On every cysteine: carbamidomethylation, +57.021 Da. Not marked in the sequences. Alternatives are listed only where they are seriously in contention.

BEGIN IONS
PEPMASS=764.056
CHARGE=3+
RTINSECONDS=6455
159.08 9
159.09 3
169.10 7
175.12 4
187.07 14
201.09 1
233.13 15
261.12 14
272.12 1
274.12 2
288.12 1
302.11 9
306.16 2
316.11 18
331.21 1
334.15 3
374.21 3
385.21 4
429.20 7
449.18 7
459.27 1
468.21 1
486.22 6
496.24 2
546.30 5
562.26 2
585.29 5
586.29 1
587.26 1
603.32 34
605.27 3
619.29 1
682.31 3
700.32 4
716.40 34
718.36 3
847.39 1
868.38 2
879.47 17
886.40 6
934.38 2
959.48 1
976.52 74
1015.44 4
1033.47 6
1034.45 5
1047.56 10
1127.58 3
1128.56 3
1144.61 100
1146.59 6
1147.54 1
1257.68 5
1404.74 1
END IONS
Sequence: DAELGVDWFIPAPYIGSQGVR [confident, 99%]
Mods: none
Molecular formula: C106H156N26O31
Theoretical neutral mass: 2289.1430 Da
Intensity explained: 94%
Bonds covered: 18 of 20
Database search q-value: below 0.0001
Protein match: Cytochrome P450 (SMACR_05258, A0A8S8ZUG8)
Location: 567-587
Species: Sordaria macrospora
Fragment ions: 159.08 (a2+); 159.09 (imm(W)); 169.10 (internal-PA); 175.12 (y1+); 187.07 (b2+); 201.09 (internal-AE); 233.13 (internal-PY-CO); 261.12 (internal-PY); 272.12 (internal-GVD); 274.12 (internal-DW-CO); 288.12 (a3+); 302.11 (internal-DW); 306.16 (internal-WF-CO); 316.11 (b3+); 331.21 (y3+); 334.15 (internal-WF); 374.21 (internal-PYI); 385.21 (internal-LGVD); 429.20 (b4+); 449.18 (internal-DWF); 459.27 (y4+); 468.21 (b5-H2O+); 486.22 (b5+); 546.30 (y5+); 562.26 (internal-DWFI); 585.29 (b6+); 586.29 (y6-NH3+); 603.32 (y6+); 682.31 (b7-H2O+); 700.32 (b7+); 716.40 (y7+); 868.38 (b8-H2O+); 879.47 (y8+); 886.40 (b8+); 976.52 (y9+); 1015.44 (b9-H2O+); 1033.47 (b9+); 1047.56 (y10+); 1127.58 (y11-NH3+); 1144.61 (y11+); 1257.68 (y12+); 1404.74 (y13+)

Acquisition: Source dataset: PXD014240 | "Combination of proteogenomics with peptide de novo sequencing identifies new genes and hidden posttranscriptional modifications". Source species: Sordaria macrospora. Experimental condition: strain: R19027 (wild type); genotype: wild type; genome: PRJNA391581; material: mycelium; time: 7 days; medium: BMM liquid medium; method: trypsin digestion, pH 8. Proteins were proteolysed with trypsin.